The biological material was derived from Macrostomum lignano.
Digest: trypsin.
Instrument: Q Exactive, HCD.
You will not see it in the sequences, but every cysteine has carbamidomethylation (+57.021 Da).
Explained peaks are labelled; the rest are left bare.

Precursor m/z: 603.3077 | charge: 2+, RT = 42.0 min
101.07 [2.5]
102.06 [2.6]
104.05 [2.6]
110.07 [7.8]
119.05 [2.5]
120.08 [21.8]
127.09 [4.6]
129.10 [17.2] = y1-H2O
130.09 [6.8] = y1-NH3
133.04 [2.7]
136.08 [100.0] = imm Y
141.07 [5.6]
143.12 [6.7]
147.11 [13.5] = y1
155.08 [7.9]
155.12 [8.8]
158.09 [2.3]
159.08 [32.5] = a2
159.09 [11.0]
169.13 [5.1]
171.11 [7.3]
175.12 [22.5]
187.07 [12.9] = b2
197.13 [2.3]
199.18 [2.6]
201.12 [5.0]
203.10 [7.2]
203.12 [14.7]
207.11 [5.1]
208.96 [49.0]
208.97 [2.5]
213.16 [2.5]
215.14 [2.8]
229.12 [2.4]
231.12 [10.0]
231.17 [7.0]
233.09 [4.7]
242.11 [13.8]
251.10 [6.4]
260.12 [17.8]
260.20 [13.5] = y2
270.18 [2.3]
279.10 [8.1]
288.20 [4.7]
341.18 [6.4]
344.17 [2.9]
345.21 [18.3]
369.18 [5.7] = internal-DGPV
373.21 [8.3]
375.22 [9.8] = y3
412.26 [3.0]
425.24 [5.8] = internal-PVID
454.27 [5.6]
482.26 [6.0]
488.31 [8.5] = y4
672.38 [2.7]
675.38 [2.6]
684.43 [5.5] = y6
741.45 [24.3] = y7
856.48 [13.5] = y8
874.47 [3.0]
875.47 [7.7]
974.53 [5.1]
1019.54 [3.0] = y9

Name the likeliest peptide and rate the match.
DAYDGPVIDLK
Est. probability: 99%

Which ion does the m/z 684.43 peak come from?
m/z 684.43: y6, the last 6 residues (PVIDLK), charge 1+.